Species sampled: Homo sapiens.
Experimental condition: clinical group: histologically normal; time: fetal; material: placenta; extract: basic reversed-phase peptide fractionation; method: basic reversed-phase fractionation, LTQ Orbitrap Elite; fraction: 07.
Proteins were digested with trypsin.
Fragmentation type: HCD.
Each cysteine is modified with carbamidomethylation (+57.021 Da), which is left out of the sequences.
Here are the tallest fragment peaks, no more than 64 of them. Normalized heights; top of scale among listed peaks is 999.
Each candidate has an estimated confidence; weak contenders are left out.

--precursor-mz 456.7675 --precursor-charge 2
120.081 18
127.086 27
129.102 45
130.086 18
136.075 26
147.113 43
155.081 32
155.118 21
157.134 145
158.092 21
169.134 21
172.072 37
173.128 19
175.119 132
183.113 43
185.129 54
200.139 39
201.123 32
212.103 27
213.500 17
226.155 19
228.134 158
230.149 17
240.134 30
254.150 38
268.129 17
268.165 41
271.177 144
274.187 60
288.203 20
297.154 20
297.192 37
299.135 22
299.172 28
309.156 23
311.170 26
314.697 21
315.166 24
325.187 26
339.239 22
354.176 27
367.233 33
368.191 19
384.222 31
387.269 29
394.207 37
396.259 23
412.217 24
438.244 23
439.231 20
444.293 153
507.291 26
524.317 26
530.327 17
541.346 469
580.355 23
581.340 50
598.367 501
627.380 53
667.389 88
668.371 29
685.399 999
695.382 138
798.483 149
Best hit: [+43.0058]-ALSGPGLVR
Probability correct: 0.99
Modified residues: carbamylation on the N-terminus
Calculated monoisotopic mass: 911.5189 Da
Precursor error: +1.7 ppm
From protein: Aromatase (CYP19A1, P11511)
Organism: Homo sapiens
Measured neutral mass: 911.520 Da
Fragment ions: {"127.086": "GP-CO internal", "155.081": "GP internal", "158.092": "y1-NH3", "173.128": "LS-CO internal", "175.119": "y1", "183.113": "LS-H2O internal", "200.139": "a2", "201.123": "LS internal", "212.103": "GPG internal", "228.134": "b2", "268.165": "PGL internal", "271.177": "y5(2+)", "274.187": "y2", "297.154": "b3-H2O", "299.135": "SGPG internal", "315.166": "b3", "325.187": "GPGL internal", "354.176": "b4-H2O", "367.233": "PGLV internal", "387.269": "y3", "444.293": "y4", "524.317": "y5-NH3", "541.346": "y5", "581.340": "y6-NH3", "598.367": "y6", "667.389": "y7-H2O", "668.371": "y7-NH3", "685.399": "y7", "798.483": "y8"}